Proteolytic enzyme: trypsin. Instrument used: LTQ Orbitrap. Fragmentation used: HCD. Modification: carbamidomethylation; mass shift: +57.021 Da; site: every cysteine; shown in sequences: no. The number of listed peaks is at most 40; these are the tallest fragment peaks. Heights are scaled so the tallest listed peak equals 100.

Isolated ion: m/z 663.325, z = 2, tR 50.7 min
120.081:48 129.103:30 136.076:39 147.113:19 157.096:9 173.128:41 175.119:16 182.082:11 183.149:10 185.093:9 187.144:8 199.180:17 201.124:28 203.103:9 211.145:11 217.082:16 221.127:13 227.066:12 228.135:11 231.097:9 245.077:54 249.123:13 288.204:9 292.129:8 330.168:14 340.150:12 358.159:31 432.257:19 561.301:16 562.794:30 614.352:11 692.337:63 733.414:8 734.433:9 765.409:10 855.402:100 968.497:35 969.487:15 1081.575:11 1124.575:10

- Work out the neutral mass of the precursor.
  Neutral mass = 2 × (m/z − 1.00728) = 1324.635 Da.

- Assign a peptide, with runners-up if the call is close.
    EDLLYMELGSR, probability 99%

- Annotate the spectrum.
  175.119: y1 +R
432.257: y4 +LGS
561.301: y5 +E
692.337: y6 +M
855.402: y7 +Y
968.497: y8 +L
1081.575: y9 +L
245.077: b2 +ED
358.159: b3 +L
227.066: b2-H2O
340.150: b3-H2O
217.082: a2
330.168: a3
136.076: Imm-Y

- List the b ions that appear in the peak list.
  b2 and b3.

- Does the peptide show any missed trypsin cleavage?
  None were missed.

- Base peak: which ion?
  The annotation at m/z 855.402 is y7, which stands for the last 7 residues (YMELGSR), charge 1+.

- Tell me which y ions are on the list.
  y1, y4, y5, y6, y7, y8 and y9.